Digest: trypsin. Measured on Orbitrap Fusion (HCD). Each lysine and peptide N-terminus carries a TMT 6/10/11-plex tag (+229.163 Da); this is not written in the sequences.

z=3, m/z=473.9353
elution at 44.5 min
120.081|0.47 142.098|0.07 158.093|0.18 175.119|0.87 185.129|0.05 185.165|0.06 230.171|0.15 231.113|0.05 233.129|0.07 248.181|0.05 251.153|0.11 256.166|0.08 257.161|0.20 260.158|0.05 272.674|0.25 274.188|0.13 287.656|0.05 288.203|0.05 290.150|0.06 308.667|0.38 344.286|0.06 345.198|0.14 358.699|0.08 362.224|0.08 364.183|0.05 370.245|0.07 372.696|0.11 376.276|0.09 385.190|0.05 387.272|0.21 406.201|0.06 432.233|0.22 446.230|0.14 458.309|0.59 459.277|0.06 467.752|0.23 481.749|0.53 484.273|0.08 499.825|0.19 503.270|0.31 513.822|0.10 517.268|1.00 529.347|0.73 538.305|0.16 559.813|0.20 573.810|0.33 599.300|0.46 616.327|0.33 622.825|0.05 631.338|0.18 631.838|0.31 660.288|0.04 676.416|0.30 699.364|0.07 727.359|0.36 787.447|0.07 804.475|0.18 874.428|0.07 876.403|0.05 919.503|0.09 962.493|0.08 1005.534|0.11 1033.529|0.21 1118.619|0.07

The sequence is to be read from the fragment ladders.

Neutral precursor mass: 1418.784 Da, from m/z 473.9353 at charge 3+.

Here is the y series, read from the C-terminus and starting from water plus a proton (19.018):
y1 175.119: +156.101 = R
y2 274.188: +99.069 = V
y3 387.272: +113.084 = L/I
y4 458.309: +71.037 = A
y5 529.347: +71.038 = A
y6 676.416: +147.069 = F
y7 804.475: +128.059 = Q
y8 919.503: +115.028 = D
Whole peptide (MH+) minus the last y ion: 500.29 = a gap that could be D + R, after taking off the terminal +229.16

b-ion ladder, read starting at the N-terminus, from a single proton (1.007):
b1 345.198: +344.191 = D with the terminal +229.16
b3 616.327: +271.129 = a gap that could be D + R
b? 962.493: +346.166 = a stretch of undetermined residues
b? 1033.529: +71.036 = A
The gap from the last b ion to the whole peptide (MH+, less water) is 368.25, which corresponds to a stretch of undetermined residues

b 345.198 plus y 919.503 differs from the neutral mass plus two protons by 156.10 = R

Peptide match DRDQFAALVR; calc. mass 1418.783 Da. The steps do not tell L from I, so the letters chosen there are not shown by the ladders.

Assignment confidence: confident
Ion assignments:
120.081: imm F
158.093: y1-17
175.119: y1
185.129: AL internal
230.171: cleaved tag
251.153: b2^2
256.166: AAL internal
257.161: y2-17
274.188: y2
290.150: FAA internal
308.667: b3^2
345.198: b1
364.183: b4-17^2
370.245: y3-17
372.696: b4^2
387.272: y3
446.230: b5^2
458.309: y4
481.749: b6^2
484.273: b2-17
517.268: b7^2
529.347: y5
538.305: y9^2
573.810: b8^2
599.300: b3-17
616.327: b3
676.416: y6
727.359: b4-17
787.447: y7-17
804.475: y7
874.428: b5-17
919.503: y8
962.493: b6
1005.534: a7
1033.529: b7